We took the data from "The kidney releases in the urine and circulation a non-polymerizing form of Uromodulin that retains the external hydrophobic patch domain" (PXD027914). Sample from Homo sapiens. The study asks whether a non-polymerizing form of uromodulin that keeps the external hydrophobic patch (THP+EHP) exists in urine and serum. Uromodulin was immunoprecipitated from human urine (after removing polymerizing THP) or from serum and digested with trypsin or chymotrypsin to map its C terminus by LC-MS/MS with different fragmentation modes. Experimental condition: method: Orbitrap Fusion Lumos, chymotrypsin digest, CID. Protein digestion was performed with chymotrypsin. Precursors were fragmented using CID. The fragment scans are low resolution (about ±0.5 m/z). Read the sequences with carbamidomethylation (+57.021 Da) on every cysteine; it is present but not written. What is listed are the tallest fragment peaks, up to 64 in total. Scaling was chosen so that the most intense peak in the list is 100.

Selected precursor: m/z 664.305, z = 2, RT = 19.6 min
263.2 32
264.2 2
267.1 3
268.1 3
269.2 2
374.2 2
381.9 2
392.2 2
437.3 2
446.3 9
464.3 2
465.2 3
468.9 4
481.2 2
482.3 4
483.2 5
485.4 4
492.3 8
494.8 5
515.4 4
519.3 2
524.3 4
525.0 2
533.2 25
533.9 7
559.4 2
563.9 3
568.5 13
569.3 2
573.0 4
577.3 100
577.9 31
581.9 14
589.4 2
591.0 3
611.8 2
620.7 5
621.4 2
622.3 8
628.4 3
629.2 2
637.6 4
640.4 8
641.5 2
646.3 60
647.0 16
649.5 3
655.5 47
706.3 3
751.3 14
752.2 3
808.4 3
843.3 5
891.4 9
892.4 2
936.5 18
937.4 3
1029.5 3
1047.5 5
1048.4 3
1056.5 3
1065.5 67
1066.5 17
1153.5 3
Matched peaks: 577.3: y5 | 1065.5: b10 | 655.5: precursor-H2O^2 | 263.2: y2 | 533.2: b10^2 | 936.5: b9 | 1066.5: b10 M+1 | 751.3: b7 | 581.9: b11^2 | 568.5: y10-H2O^2 | 622.3: b6 | 843.3: y7 | 1047.5: b10-H2O | 485.4: b5 | 1153.5: y10 | 937.4: b9 M+1 | 1056.5: y9 | 752.2: b7 M+1 | 808.4: b8 | 706.3: y6 | 392.2: y3 | 374.2: y3-H2O
ID: SSPGRHEGQEPF - firm, 99%
Elemental formula: C56H82N18O20
Theoretical neutral mass: 1326.5953 Da
Intensity explained: 62%
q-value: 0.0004
Source protein: Tripeptidyl-peptidase 1 (TPP1, O14773)
Order not fixed by the main ion series: G4-R5